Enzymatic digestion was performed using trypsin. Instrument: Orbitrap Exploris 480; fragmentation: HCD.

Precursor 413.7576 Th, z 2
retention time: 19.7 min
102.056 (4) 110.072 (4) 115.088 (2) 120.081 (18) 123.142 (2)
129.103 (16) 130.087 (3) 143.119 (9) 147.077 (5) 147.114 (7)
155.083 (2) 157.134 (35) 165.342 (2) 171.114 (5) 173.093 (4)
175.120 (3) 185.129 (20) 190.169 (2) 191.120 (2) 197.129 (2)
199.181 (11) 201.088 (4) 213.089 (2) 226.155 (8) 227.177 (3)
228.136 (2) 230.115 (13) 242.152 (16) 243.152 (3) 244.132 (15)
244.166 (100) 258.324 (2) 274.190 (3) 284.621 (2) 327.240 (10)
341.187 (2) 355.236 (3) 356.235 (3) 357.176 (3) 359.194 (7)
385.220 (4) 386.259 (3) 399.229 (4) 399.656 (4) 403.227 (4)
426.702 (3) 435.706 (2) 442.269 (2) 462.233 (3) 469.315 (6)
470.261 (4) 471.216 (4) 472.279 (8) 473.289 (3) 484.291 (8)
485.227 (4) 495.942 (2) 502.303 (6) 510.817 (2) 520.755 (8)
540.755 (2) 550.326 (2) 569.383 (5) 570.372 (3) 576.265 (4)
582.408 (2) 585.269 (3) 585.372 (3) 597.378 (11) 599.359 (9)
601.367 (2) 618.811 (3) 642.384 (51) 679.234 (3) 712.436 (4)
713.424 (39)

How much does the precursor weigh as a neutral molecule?
The neutral mass is 825.501 Da, from (m/z − 1.00728) × 2.

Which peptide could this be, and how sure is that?
- LAGIIDPK (prob. 99%)

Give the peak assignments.
ion	m/z
y2	244.166
y6	642.384
y7	713.424
a2	157.134
b2	185.129
y1-H2O	129.103
b3	242.152
int(II-CO)	199.181
a4	327.240
int(GI-CO)	143.119
y2-H2O	226.155
y4	472.279
y3	359.194
y1	147.114
int(GI)	171.114
int(GIID)	399.229
y1-NH3	130.087
int(II)	227.177
b4	355.236
int(DP)	213.089
y3-H2O	341.187

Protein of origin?
Aldehyde:ferredoxin oxidoreductase (SAMN02745219_01652, A0A1M6G6R8, Desulfofundulus thermosubterraneus), residues 454 to 461.

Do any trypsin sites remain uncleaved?
None were missed.